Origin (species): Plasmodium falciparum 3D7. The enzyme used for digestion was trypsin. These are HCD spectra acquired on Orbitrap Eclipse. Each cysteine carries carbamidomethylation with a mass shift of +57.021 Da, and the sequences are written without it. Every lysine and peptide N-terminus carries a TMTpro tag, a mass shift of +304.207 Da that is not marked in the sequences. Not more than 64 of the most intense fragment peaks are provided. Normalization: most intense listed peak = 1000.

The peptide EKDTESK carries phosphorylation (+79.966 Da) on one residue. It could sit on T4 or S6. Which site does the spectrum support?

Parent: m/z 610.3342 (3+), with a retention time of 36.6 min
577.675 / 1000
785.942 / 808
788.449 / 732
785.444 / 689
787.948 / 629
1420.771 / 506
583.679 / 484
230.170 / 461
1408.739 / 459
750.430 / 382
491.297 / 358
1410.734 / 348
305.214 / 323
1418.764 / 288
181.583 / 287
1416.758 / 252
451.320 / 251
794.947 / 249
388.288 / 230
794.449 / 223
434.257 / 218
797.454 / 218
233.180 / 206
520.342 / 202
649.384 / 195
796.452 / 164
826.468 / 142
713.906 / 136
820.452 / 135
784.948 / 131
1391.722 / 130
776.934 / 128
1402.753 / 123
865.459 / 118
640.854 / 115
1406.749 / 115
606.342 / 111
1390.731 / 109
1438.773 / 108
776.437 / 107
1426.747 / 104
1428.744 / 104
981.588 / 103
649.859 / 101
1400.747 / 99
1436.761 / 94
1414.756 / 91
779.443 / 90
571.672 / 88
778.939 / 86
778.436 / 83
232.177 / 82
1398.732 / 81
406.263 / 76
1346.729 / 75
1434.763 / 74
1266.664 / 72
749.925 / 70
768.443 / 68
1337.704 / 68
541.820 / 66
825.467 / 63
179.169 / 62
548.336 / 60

The modification must be on S6, not on T4, to fit b4^2+ at 541.820 and b5^2+ at 606.342. Site assignment: S6 (EKDTES(+79.97)K).

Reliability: very strong
Peak annotations: 451.320 is y1, 434.257 is b1, 981.588 is b3, 491.297 is b3^2+, 541.820 is b4^2+, 606.342 is b5^2+, 520.342 is y2-H3PO4, 649.384 is y3-H3PO4, 750.430 is y4-H3PO4, 865.459 is y5-H3PO4, 640.854 is b6-H3PO4^2+, 406.263 is a1, 577.675 is precursor-H3PO4^3+, 305.214 is intact tag